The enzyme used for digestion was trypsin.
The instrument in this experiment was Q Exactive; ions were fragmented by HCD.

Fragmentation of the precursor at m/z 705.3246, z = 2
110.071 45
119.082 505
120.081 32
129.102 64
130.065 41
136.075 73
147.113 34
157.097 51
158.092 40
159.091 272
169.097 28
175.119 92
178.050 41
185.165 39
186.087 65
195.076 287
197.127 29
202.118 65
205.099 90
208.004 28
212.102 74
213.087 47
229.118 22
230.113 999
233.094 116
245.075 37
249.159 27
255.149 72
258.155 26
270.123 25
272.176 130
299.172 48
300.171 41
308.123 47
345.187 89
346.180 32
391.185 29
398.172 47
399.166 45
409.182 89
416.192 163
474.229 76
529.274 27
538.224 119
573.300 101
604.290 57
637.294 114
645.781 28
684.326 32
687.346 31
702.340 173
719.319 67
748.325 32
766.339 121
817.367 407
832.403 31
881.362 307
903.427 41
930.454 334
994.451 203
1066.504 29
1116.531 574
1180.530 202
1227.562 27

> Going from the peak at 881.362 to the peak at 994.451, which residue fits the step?
The distance between the peaks is 113.089, which fits the residue mass of leucine or isoleucine (L/I), 113.084.

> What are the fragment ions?
175.119 y1+ +R, 409.182 y3+ +SM(+15.99), 538.224 y4+ +E, 637.294 y5+ +V, 766.339 y6+ +E, 881.362 y7+ +D, 994.451 y8+ +L, 1180.530 y9+ +W, 230.113 b2+ +TQ, 416.192 b3+ +W, 529.274 b4+ +L, 158.092 y1-NH3+, 258.155 y2-CH4SO+, 345.187 y3-CH4SO+, 474.229 y4-CH4SO+, 573.300 y5-CH4SO+, 702.340 y6-CH4SO+, 748.325 y6-H2O+, 817.367 y7-CH4SO+, 930.454 y8-CH4SO+, 1116.531 y9-CH4SO+, 645.781 y10-H2O++, 212.102 b2-H2O+, 213.087 b2-NH3+, 399.166 b3-NH3+, 202.118 a2+, 229.118 int(LD), 245.075 int(DE), 272.176 int(WL-CO), 300.171 int(WL), 159.091 Imm-W

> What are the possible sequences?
{"TQWLDEVESM(+15.99)R": "99%"}

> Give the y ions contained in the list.
y1, y3, y4, y5, y6, y7, y8 and y9.